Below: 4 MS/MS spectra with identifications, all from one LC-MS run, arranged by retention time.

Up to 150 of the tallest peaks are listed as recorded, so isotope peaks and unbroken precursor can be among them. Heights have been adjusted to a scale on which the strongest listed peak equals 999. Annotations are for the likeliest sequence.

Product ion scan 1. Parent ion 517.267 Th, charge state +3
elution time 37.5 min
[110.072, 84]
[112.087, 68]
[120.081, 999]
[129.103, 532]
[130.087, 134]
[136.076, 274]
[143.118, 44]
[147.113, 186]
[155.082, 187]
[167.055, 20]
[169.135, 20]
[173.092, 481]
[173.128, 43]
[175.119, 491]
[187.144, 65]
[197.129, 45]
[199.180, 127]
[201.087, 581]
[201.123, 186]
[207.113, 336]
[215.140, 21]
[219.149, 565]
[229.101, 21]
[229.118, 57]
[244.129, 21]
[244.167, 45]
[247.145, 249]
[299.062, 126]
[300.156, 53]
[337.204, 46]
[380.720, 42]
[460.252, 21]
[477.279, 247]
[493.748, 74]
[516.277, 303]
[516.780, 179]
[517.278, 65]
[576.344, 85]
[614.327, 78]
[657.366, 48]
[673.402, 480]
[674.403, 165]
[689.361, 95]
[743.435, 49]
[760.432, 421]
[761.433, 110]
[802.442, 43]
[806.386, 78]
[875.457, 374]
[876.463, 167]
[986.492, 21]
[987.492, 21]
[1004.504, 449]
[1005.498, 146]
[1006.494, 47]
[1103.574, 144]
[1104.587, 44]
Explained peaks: 175.12 is y1, 477.28 is y4, 576.34 is y5, 673.40 is y6, 337.20 is y6++, 760.43 is y7, 380.72 is y7++, 875.46 is y8, 1004.50 is y9, 1103.57 is y10, 201.09 is b2, 300.16 is b3, 460.25 is y4-NH3, 986.49 is y9-H2O, 493.75 is y9-H2O++, 173.09 is a2, 169.14 is internal-PV-CO, 197.13 is internal-PV, 201.12 is internal-EV-CO, 219.15 is internal-VF-CO, 229.12 is internal-EV, 247.15 is internal-VF, 112.09 is immonium R-NH3, 120.08 is immonium F, 674.40 is y6 isotope, 761.43 is y7 isotope, 876.46 is y8 isotope, 987.49 is y9-H2O isotope, 1005.50 is y9 isotope, 1006.49 is y9 2nd isotope, 1104.59 is y10 isotope
Rank 1: AEVFVEDSPVSSKR 0.99
Chemical formula: C67H108N18O24; Explained intensity: 68%; Neutral mass: 1548.779 Da

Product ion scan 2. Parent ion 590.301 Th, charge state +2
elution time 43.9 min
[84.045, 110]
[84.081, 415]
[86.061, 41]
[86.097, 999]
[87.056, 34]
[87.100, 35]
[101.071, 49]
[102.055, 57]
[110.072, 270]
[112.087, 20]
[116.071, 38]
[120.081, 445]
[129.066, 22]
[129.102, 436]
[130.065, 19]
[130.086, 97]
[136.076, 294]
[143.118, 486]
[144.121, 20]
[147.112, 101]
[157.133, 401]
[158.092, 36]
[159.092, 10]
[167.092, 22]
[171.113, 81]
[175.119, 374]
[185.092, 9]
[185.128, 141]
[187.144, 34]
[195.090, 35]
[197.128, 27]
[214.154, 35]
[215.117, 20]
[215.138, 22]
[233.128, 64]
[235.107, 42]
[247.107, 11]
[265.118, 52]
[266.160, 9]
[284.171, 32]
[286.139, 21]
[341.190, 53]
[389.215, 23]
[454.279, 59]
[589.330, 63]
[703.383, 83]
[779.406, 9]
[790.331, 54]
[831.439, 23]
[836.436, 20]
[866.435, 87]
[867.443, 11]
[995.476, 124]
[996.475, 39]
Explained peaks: 175.12 is y1, 389.22 is y3, 703.38 is y6, 866.44 is y7, 995.48 is y8, 185.13 is b2, 158.09 is y1-NH3, 157.13 is a2, 84.05 is immonium E-H2O, 86.10 is immonium L/I, 87.06 is immonium N, 102.06 is immonium E, 112.09 is immonium R-NH3, 136.08 is immonium Y, 87.10 is immonium L/I isotope, 867.44 is y7 isotope, 996.48 is y8 isotope
Rank 1: AIEYNSIVDR 0.95
Chemical formula: C51H82N14O18; Explained intensity: 47%; Neutral mass: 1178.587 Da

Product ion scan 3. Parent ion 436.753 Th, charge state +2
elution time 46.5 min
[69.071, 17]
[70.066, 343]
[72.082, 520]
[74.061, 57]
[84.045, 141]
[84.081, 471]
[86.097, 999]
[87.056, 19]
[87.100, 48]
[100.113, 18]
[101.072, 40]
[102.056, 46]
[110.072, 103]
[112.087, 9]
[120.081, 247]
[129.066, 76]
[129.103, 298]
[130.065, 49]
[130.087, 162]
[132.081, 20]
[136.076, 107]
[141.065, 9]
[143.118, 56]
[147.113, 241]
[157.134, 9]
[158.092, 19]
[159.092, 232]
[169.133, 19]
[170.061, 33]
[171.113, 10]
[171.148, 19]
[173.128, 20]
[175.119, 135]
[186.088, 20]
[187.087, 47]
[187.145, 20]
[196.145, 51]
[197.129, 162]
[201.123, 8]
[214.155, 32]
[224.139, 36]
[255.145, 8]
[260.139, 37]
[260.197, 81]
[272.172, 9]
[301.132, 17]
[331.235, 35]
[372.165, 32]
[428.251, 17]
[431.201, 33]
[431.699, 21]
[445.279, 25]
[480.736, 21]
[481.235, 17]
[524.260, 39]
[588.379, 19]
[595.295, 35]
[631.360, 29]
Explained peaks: 147.11 is y1, 260.20 is y2, 331.24 is y3, 445.28 is y4, 631.36 is y5, 129.10 is y1-H2O, 130.09 is y1-NH3, 428.25 is y4-NH3, 224.14 is b2-H2O, 524.26 is b4-H2O, 595.30 is b5-H2O, 101.07 is a1, 214.16 is a2, 372.17 is internal-WNA, 84.05 is immonium Q-NH3, 84.08 is immonium K-NH3, 86.10 is immonium L/I, 87.06 is immonium N, 159.09 is immonium W, 87.10 is immonium L/I isotope
Rank 1: QLWNALK 0.99
Chemical formula: C41H65N11O10; Explained intensity: 55%; Neutral mass: 871.491 Da

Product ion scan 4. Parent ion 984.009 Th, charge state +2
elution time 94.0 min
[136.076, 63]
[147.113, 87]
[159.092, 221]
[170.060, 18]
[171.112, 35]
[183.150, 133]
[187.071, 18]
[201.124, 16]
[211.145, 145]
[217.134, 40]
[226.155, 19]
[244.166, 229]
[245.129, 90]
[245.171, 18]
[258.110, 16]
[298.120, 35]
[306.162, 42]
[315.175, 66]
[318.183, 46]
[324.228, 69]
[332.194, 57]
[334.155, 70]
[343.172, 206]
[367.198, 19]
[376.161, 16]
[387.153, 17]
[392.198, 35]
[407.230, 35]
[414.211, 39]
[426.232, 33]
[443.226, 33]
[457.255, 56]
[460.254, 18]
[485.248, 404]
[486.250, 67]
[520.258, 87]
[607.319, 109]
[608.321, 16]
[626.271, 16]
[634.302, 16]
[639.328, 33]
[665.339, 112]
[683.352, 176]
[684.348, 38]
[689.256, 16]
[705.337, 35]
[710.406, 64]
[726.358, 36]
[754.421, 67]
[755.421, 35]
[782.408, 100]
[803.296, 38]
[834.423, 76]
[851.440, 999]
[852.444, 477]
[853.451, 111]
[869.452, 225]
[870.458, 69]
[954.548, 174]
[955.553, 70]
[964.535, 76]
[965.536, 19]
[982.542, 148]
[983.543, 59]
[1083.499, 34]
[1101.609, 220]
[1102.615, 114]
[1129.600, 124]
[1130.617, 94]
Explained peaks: 147.11 is y1, 332.19 is y3, 460.25 is y4, 607.32 is y5, 851.44 is y7, 964.54 is y8, 171.11 is b2, 318.18 is b3, 201.12 is y2-NH3, 443.23 is y4-NH3, 834.42 is y7-NH3, 324.23 is internal-IIP, 387.15 is internal-QEE, 392.20 is internal-PFF, 520.26 is internal-PFFQ, 634.30 is internal-PFFQN, 705.34 is internal-PFFQNA, 159.09 is immonium W, 608.32 is y5 isotope, 852.44 is y7 isotope, 853.45 is y7 2nd isotope, 965.54 is y8 isotope
Rank 1: GIFWQEEIIPFFQNAK 0.99
Chemical formula: C96H135N21O24; Explained intensity: 40%; Neutral mass: 1966.003 Da

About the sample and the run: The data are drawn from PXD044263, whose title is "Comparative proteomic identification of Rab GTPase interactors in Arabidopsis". Sample from Arabidopsis thaliana. Cleaved with trypsin. For these measurements the instrument was Q Exactive.